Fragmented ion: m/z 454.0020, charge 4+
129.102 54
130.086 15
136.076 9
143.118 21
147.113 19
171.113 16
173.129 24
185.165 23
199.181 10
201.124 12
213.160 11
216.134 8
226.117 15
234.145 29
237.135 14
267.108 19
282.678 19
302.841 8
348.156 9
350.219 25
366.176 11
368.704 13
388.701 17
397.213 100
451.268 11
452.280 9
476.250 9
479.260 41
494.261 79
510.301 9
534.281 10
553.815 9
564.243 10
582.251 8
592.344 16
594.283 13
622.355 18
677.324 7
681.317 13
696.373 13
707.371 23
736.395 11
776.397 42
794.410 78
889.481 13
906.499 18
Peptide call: IVHEIDSILGNKPYSK
Estimated probability: 99%
Molecular formula: C82H133N21O25
Calculated mass: 1811.9781 Da
Mass error: +0.4 ppm
Bond coverage: 13 of 15
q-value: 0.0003
Source protein: Voltage-gated potassium channel subunit beta-2 (Kcnab2, P62482)
Protein's organism: Mus musculus
Measured neutral mass: 1811.979 Da
Specificity: one end was not made by the enzyme
Peak identities:
- 397.213: y3
- 494.261: y4
- 794.410: b7
- 129.102: y1-H2O
- 776.397: b7-H2O
- 479.260: b4
- 234.145: y2
- 350.219: b3
- 173.129: SI-CO internal
- 185.165: a2
- 707.371: b6
- 143.118: LG-CO internal
- 147.113: y1
- 267.108: HE internal
- 622.355: y5
- 906.499: y8
- 388.701: b7-H2O++
- 171.113: LG internal
- 592.344: b5
- 130.086: y1-NH3
- 237.135: VH internal
- 368.704: y6++
- 889.481: b8-H2O
- 201.124: SI internal
- 213.160: b2
- 366.176: VHE internal
- 451.268: a4
- 736.395: y6
- 534.281: y14+++
- 136.076: imm(Y)
- 348.156: PYS internal
- 476.250: y4-H2O
- 510.301: y9++
- 553.815: y10++
- 216.134: y2-H2O
- 302.841: y8+++

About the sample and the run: The biological material was derived from Mus musculus. Proteolysis was carried out with trypsin. Data acquired on Q Exactive.